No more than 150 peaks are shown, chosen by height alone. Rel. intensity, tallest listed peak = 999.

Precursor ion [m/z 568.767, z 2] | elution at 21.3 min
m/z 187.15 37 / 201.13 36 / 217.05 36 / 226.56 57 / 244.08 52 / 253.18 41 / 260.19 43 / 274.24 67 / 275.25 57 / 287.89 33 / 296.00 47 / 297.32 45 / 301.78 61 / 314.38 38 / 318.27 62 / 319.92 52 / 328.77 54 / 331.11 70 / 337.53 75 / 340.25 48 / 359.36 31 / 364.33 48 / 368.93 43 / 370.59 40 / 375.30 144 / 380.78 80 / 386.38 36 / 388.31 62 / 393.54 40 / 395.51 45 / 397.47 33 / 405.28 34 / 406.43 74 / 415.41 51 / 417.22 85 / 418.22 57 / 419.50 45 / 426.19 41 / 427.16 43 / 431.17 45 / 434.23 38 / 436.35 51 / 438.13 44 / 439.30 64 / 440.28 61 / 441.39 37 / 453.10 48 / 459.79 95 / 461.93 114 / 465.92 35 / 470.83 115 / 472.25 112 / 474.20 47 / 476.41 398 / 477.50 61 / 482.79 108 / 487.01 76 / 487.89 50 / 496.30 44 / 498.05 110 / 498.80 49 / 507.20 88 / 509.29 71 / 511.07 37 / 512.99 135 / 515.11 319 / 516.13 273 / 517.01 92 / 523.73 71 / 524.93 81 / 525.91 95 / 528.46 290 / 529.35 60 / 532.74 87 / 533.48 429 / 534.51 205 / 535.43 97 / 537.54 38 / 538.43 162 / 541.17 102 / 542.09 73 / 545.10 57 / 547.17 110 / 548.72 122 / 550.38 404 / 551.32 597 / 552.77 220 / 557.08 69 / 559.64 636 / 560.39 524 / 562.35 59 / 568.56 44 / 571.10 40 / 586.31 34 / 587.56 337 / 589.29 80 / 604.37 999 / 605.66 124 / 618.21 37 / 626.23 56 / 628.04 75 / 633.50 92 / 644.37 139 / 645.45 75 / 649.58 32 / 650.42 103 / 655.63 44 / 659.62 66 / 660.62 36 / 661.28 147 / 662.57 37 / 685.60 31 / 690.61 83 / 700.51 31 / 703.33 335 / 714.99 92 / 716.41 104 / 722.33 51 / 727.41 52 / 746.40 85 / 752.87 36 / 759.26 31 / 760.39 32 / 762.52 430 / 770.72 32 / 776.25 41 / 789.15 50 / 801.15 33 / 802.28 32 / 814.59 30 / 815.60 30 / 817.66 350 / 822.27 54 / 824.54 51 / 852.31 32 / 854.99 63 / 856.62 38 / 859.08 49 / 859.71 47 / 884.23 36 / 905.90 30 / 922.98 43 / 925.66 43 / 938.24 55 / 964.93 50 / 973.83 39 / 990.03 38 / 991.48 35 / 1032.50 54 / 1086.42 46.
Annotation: 318.27 y3, 375.30 y4, 417.22 b4-NH3, 434.23 b4, 476.41 y5, 477.50 y5 isotope, 482.79 y9^2+, 533.48 b5, 534.51 b5 isotope, 559.64 precursor-H2O^2+, 604.37 y6, 644.37 b6-NH3, 645.45 b6-NH3 isotope, 661.28 b6, 703.33 y7, 762.52 b7, 817.66 y8
Leading candidate: DGFNVQTGGNK, probability 0.99
Monoisotopic mass: 1135.5258 Da | Cleavages seen: 7 of 10 | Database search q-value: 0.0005 | Protein's organism: Eubacterium maltosivorans

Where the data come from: The analysed material came from Eubacterium maltosivorans. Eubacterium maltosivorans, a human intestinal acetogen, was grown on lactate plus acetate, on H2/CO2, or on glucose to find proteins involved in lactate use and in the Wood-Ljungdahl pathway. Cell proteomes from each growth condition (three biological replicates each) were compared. Enzyme: trypsin. Spectra were recorded on LTQ Orbitrap using CID fragmentation. Fragment tolerance: 0.5 m/z.